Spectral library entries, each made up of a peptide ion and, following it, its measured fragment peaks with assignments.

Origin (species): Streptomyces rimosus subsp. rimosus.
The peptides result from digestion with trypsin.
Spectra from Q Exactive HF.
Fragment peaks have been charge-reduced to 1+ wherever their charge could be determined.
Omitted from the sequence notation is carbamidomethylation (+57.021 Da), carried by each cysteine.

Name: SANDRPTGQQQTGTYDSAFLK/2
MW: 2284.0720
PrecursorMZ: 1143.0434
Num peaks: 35
260.1978 4 y2
407.2662 4 y3
478.3055 2 y4
544.2491 3 b5
565.3370 7 y5
680.3636 2 y6
742.3538 1 b7
927.4346 3 b9
1001.4973 2 y9
1055.4935 3 b10
1102.5388 1 y10
1135.0322 3
1183.5457 4 b11
1284.5931 3 b12
1341.6299 1 b13
1424.6577 2 b14-H2O
1442.6646 2 b14
1605.7234 2 b15
1720.7592 10 b16
1722.7383 2
1741.8347 2 y16
1807.7871 1 b17
1842.8063 1
1850.8236 2
1861.8098 2 b18-NH3
1878.8621 2
1879.8225 2
1897.9438 6 y17
1997.8929 2 a19
2007.8827 1 b19-H2O
2025.8898 4 b19
2138.9565 1 b20
2241.0623 1
2267.0730 6
2285.0857 100 precursor
Certainty: 99%

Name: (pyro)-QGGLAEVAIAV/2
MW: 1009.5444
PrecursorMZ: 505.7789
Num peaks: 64
70.0661 14
72.0817 42 immonium V
74.0610 9
84.0452 3 a1
84.0816 2
86.0973 100 immonium L/I
88.0401 3
101.0717 4 immonium Q
102.0554 4 immonium E
104.0535 2
106.0470 1
110.0722 8
118.0869 29 y1
120.0814 17
129.0665 2
129.1028 4
136.0761 6
143.1186 7
147.1132 3
155.0824 1
157.1342 6 internal LA-CO
159.0921 3
169.1341 2
171.1139 3 y2-H2O
173.0934 2 internal AE-CO
175.1198 12
185.1292 9 internal LA
189.1240 19 y2
191.0917 5
197.1300 1
199.1815 2
201.0879 8 internal AE
201.1236 4
211.1455 2
215.1403 2
217.1341 2
229.1333 1
231.1142 6
233.1666 3
242.1506 2 internal GLA
243.1357 1
249.1254 3
254.1503 4
259.1092 7
261.1619 3
282.1470 2 internal AEV-H2O
284.1984 2 y3-H2O
300.1563 10 internal AEV
311.1725 17 a4
313.1894 2
339.1675 21 b4
342.2113 2
371.1925 5 internal GLAE
374.1394 3
382.2125 2 a5
390.2147 2
410.2046 26 b5
418.9977 2
489.2877 2
539.2479 28 b6
542.3334 2
592.3148 2
638.3157 12 b7
709.3597 5 b8
Certainty: 99%